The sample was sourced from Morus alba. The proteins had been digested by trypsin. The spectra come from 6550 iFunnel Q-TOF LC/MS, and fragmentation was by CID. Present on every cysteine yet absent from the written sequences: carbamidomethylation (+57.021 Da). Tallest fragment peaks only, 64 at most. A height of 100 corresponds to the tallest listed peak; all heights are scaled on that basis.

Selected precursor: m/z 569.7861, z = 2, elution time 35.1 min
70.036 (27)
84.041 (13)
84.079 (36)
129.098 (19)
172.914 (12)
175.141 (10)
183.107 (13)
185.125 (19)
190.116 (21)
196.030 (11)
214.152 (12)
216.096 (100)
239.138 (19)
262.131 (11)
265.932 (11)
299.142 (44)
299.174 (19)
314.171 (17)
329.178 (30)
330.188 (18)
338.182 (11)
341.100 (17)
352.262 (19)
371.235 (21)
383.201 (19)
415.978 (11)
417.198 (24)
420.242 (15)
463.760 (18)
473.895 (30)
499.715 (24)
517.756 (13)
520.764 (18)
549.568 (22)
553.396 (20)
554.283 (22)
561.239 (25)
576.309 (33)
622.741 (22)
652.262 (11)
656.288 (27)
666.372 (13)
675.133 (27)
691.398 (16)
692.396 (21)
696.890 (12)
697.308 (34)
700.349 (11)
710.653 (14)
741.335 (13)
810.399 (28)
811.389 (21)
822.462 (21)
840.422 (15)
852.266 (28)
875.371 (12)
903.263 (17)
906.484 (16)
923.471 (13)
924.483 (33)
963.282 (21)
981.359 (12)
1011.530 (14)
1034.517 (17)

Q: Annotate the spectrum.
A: 216.096 is b_2; 329.178 is b_3; 338.182 is y_2; 517.756 is y_8-NH3(2+); 554.283 is b_5-NH3; 697.308 is y_5; 810.399 is y_6; 923.471 is y_7; 1034.517 is y_8-NH3

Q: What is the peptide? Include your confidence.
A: {"SQLLETEYR": "90%"}